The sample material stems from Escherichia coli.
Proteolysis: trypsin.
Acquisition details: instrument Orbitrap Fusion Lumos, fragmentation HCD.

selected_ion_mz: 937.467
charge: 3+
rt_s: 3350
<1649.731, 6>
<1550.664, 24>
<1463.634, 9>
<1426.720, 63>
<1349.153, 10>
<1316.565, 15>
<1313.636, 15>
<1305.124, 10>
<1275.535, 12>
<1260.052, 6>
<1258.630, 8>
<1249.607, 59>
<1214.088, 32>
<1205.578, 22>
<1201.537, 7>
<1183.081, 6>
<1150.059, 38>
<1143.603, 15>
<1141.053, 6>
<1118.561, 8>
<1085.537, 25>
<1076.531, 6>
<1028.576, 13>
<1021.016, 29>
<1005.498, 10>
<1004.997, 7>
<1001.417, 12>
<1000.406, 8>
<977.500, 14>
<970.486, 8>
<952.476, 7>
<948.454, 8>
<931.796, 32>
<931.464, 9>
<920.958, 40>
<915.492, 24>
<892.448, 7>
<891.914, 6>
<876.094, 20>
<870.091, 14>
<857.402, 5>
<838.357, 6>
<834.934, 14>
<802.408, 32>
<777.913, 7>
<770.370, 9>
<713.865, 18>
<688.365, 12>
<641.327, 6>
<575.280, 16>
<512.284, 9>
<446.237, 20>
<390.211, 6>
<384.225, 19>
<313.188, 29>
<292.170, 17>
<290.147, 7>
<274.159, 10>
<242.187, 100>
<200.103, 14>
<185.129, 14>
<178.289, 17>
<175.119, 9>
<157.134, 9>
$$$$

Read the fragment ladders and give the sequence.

Precursor m/z 937.467 at 3+ works out to 2809.379 Da neutral mass.

We read the y series from the C-terminus, starting from water plus a proton (19.018):
y1 175.119: +156.101 = R
y2 290.147: +115.028 = D
y(n) 446.237: +156.090 = tentatively R, or G + V, order unknown
y(n) 575.280: +129.043 = E
y(n) 688.365: +113.085 = L/I
y(n) 802.408: +114.043 = N
y(n) 915.492: +113.084 = L/I
y(n) 1028.576: +113.084 = L/I
y(n) 1143.603: +115.027 = D
y(n) 1258.630: +115.027 = D
y(n) 1426.720: +168.090 = tentatively A + P, order unknown
Beyond the last y ion, up to the whole peptide (MH+): 1383.67 = a gap, left open

For the b series, read from the N-terminus and start from a proton (1.007):
b2 185.129: +184.122 = tentatively A + L/I, order unknown
b3 313.188: +128.059 = Q
b4 384.225: +71.037 = A
b5 512.284: +128.059 = Q
b6 641.327: +129.043 = E
b7 770.370: +129.043 = E
b8 857.402: +87.032 = S
b9 970.486: +113.084 = L/I

Given the precursor mass, the b ion at 970.486 and the y ion at 1426.720 break bonds that are 414.19 apart: a gap, left open

So far the sequence reads [gap 184.122]QAQEESL[gap 414.19][gap 168.090]DDLLNLE[gap 156.090]DR, with masses in place of the unread parts. Mass does not tell L from I, so L stands for either.

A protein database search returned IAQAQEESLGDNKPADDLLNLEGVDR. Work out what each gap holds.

Gap 184.122 -> IA (184.121)
Gap 414.19 -> GDNK (414.186)
Gap 168.090 -> PA (168.090)
Gap 156.090 -> GV (156.090)
The whole peptide comes to 2809.373 Da, against 2809.379 measured.

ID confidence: 0.99
Matched peaks: 175.12 y1, 290.15 y2, 446.24 y4, 575.28 y5, 688.37 y6, 802.41 y7, 915.49 y8, 1028.58 y9, 1143.60 y10, 1258.63 y11, 1426.72 y13, 713.87 y13 2+, 777.91 y14 2+, 834.93 y15 2+, 892.45 y16 2+, 920.96 y17 2+, 977.50 y18 2+, 1021.02 y19 2+, 1085.54 y20 2+, 1150.06 y21 2+, 1214.09 y22 2+, 1249.61 y23 2+, 1313.64 y24 2+, 876.09 y24 3+, 1349.15 y25 2+, 185.13 b2, 313.19 b3, 384.23 b4, 512.28 b5, 641.33 b6, 770.37 b7, 857.40 b8, 970.49 b9, 891.91 b17 2+, 948.45 b18 2+, 1005.00 b19 2+, 1118.56 b21 2+, 1183.08 b22 2+, 1076.53 y20-H2O 2+, 1141.05 y21-H2O 2+, 1205.58 y22-NH3 2+, 1305.12 y24-NH3 2+, 952.48 b9-H2O, 157.13 a2, 931.46 parent-H2O 3+, 931.80 parent-NH3 3+, 200.10 internal-AQ, 1005.50 b19 2+ iso1